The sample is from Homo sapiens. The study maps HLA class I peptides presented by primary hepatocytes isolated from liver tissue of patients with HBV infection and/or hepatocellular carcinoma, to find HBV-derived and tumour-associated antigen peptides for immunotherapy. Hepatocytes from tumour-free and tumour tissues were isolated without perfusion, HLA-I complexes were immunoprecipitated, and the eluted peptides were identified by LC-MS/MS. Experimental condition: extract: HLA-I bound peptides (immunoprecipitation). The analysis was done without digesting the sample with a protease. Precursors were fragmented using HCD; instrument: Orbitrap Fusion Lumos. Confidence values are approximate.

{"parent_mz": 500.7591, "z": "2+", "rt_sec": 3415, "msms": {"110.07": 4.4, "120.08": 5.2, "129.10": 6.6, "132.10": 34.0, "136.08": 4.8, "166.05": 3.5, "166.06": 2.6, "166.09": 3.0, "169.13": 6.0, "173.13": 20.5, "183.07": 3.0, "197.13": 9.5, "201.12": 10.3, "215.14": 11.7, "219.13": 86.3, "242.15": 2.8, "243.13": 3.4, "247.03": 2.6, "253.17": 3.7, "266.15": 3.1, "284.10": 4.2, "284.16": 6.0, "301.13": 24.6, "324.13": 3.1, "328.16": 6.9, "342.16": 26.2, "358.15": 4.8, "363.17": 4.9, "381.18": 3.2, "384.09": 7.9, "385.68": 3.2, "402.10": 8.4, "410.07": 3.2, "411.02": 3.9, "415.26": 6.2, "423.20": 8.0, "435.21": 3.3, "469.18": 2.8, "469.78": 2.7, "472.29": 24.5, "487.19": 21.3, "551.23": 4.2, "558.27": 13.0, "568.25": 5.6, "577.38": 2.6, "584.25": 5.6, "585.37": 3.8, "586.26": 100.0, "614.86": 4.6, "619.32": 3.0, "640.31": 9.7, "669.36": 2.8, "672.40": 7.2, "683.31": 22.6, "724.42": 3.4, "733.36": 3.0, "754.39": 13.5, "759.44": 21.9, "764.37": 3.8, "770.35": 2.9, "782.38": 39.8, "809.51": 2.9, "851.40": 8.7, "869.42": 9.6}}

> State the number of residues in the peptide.
Number of residues: 9.

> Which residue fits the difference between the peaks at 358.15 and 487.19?
Gap of 129.04 observed, consistent with residue mass 129.04 for glutamate (E).

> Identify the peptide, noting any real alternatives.
YHGEVPVSL (prob. 99%)

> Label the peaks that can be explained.
586.26 b(5)
219.13 y(2)
782.38 b(7)
132.10 y(1)
342.16 b(6)++
301.13 b(2)
683.31 b(6)
487.19 b(4)
754.39 a(7)
558.27 a(5)
201.12 y(2)-H2O
869.42 b(8)
197.13 int. VP
851.40 b(8)-H2O
423.20 int. HGEV
415.26 y(4)
284.16 int. PVS
169.13 int. VP-CO
568.25 b(5)-H2O
136.08 Imm-Y
358.15 b(3)
110.07 Imm-H
764.37 b(7)-H2O
435.21 b(8)++
324.13 int. HGE
266.15 int. PVS-H2O
469.18 b(4)-H2O